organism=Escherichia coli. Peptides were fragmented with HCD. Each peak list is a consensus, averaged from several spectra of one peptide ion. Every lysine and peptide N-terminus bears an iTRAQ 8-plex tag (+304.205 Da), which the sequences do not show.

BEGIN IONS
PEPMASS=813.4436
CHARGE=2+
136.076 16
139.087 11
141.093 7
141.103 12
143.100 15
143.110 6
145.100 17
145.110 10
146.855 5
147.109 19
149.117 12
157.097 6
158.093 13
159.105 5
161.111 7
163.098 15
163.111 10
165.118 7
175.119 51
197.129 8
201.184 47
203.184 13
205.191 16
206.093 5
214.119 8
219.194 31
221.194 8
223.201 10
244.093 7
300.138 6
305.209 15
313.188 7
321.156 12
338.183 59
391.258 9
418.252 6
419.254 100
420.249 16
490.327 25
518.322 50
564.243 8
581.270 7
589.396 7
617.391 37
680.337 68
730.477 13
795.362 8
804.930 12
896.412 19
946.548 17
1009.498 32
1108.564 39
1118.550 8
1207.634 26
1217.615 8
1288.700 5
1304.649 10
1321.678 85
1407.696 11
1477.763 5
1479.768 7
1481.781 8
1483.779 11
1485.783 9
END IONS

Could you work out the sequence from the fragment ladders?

Precursor: m/z 813.4436; charge: 2+; neutral mass: 1624.873 Da.

The y ladder begins at 19.018 (water plus a proton) and is read from the C-terminus:
y1 175.119: +156.101 = R
y2 338.183: +163.064 = Y
y4 581.270: +243.087 = tentatively D + Q, or E + N, or G + W, order unknown
y5 680.337: +99.067 = V
y6 795.362: +115.025 = D
y7 896.412: +101.050 = T
y8 1009.498: +113.086 = L/I
y9 1108.564: +99.066 = V
y10 1207.634: +99.070 = V
Beyond the last y ion, up to the whole peptide (MH+): 418.25 = N with the terminal +304.21

From a start of one proton (1.007), the b ions read from the N-terminal end:
b1 419.254: +418.247 = N with the terminal +304.21
b2 518.322: +99.068 = V
b3 617.391: +99.069 = V
b4 730.477: +113.086 = L/I
b6 946.548: +216.071 = tentatively D + T, or E + S, order unknown
b? 1288.700: +342.152 = a stretch of undetermined residues
Whole peptide (MH+, less water) minus the last b ion: 319.17 = tentatively R + Y, order unknown

Partial sequence: NVVLTDV[243.087 Da]YR. L stands for leucine or isoleucine, which have the same mass.

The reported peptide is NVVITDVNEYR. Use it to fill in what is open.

243.087: NE, 243.086 by calculation
Whole peptide: calculated 1624.873 Da, measured 1624.873.

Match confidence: 99%
Ions assigned:
immonium Y: 136.08
y_1-NH3: 158.09
y_1: 175.12
int VN: 214.12
int NE: 244.09
tag ion: 305.21
y_2-NH3: 321.16
y_2: 338.18
a_1: 391.26
b_1: 419.25
b_1 13C: 420.25
a_2: 490.33
b_2: 518.32
y_4-NH3: 564.24
y_4: 581.27
a_3: 589.40
b_3: 617.39
y_5: 680.34
b_4: 730.48
y_6: 795.36
precursor-NH3²⁺: 804.93
y_7: 896.41
b_6: 946.55
y_8: 1009.50
y_9: 1108.56
y_10: 1207.63
b_9: 1288.70